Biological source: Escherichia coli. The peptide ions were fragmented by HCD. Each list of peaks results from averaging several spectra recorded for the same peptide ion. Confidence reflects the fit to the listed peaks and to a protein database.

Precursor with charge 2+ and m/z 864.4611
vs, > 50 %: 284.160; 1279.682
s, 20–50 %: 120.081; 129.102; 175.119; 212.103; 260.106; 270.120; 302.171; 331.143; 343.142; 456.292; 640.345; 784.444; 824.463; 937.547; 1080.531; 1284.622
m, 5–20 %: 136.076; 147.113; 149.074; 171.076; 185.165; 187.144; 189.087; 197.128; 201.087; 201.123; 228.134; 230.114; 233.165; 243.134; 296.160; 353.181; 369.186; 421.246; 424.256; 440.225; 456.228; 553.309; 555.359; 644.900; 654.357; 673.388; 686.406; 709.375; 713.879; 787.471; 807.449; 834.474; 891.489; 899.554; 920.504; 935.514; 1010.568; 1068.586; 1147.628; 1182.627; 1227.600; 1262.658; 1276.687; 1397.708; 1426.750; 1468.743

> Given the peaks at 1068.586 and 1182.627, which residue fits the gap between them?
Peak-to-peak difference 114.041; matches asparagine (N), residue mass 114.043.

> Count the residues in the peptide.
Length: 16 residues.

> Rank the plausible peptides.
STIFPNMIGLTIAVHN
Certainty: 0.99

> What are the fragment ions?
y(2)+ = 270.120; y(3)+ = 369.186; y(4)+ = 440.225; y(5)+ = 553.309; y(6)+ = 654.357; y(8)+ = 824.463; y(9)+ = 937.547; y(10)+ = 1068.586; y(11)+ = 1182.627; y(12)+ = 1279.682; y(12)++ = 640.345; y(13)+ = 1426.750; y(13)++ = 713.879; b(2)+ = 189.087; b(3)+ = 302.171; y(12)-NH3+ = 1262.658; b(2)-H2O+ = 171.076; b(3)-H2O+ = 284.160; internal PN = 212.103; internal PNM = 343.142; internal PNMI = 456.228; Imm-F = 120.081

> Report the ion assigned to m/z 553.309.
The signal at m/z 553.309 is annotated y(5)+: the last 5 residues (IAVHN), charge 1+.